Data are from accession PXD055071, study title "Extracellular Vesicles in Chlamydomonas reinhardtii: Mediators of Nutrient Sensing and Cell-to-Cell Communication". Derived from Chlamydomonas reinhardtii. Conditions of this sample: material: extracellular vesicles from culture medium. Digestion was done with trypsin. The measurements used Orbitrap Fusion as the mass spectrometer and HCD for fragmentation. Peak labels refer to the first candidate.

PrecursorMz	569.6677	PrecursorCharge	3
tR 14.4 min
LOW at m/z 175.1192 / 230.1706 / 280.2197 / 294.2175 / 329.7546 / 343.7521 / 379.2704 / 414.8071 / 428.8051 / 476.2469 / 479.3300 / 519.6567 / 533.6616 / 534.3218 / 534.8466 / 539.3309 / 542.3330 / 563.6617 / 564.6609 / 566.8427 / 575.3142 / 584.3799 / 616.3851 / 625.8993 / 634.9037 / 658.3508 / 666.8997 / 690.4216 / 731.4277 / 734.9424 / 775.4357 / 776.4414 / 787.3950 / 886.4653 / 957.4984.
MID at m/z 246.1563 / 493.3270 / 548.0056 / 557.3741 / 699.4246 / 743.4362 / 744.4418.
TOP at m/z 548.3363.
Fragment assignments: 175.1192 is y1; 246.1563 is y2; 476.2469 is y4; 575.3142 is y5; 294.2175 is b1^2; 343.7521 is b2^2; 379.2704 is b3^2; 428.8051 is b4^2; 493.3270 is b5^2; 566.8427 is b6^2; 666.8997 is b8^2; 731.4277 is b9^2; 658.3508 is y6-CH4SO; 787.3950 is y7-CH4SO; 886.4653 is y8-CH4SO; 957.4984 is y9-CH4SO; 548.3363 is precursor-CH4SO^3; 563.6617 is precursor-H2O^3; 230.1706 is whole tag
Best hit: (tmt)-K(tmt)VAVEM(ox)VTEAR [0.99]
Modified residues: a TMT 6/10/11-plex tag on the N-terminus, a TMT 6/10/11-plex tag on K1 and oxidation on M6
Calculated mass: 1705.9802 Da
Precursor mass error: +0.6 ppm
Bond coverage: 10 of 10
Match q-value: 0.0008
Neutral mass: 1705.981 Da
Order taken from the database: none